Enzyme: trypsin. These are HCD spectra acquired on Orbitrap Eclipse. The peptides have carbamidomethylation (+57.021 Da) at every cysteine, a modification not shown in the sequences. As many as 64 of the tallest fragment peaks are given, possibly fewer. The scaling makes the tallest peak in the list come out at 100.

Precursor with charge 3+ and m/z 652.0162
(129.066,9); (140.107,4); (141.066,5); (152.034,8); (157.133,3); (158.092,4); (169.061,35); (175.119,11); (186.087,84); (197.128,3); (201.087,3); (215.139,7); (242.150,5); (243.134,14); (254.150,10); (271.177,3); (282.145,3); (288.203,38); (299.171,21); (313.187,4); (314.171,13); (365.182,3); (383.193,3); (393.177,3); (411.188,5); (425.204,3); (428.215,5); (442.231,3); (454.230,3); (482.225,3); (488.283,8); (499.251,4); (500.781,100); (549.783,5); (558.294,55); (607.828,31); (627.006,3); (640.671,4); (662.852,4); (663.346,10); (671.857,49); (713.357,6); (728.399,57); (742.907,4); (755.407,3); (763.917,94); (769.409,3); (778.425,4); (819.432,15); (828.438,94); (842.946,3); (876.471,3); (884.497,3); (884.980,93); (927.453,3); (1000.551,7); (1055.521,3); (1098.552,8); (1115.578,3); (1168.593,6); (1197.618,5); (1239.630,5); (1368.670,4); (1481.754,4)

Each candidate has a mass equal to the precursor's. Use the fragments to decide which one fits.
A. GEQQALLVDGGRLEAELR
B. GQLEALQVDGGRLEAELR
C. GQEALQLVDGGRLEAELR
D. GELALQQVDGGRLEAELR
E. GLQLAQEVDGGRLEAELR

GQLEALQVDGGRLEAELR, choice B. Looking at matched b and y ions, we get 10 for A, 18 for B, 13 for C, 11 for D and 11 for E.

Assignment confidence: 0.99
Identified fragments: 158.09 (a2); 169.06 (b2-17); 175.12 (y1); 186.09 (b2); 201.09 (internal EA); 215.14 (internal LE-28); 242.15 (internal QL); 243.13 (internal LE); 271.18 (a3); 282.15 (b3-17); 288.20 (y2); 299.17 (b3); 313.19 (internal ALQ); 314.17 (internal LEA); 411.19 (b4-17); 428.22 (b4); 442.23 (internal QLEA); 482.23 (b5-17); 488.28 (y4); 499.25 (b5); 500.78 (y9^2); 549.78 (y10-17^2); 558.29 (y10^2); 607.83 (y11^2); 662.85 (y12-18^2); 663.35 (y12-17^2); 671.86 (y12^2); 728.40 (y13^2); 755.41 (y14-17^2); 763.92 (y14^2); 769.41 (b15^2); 819.43 (y15-18^2); 828.44 (y15^2); 876.47 (y16-17^2); 884.98 (y16^2); 1000.55 (y9); 1098.55 (y10-17); 1115.58 (y10); 1197.62 (y11-17)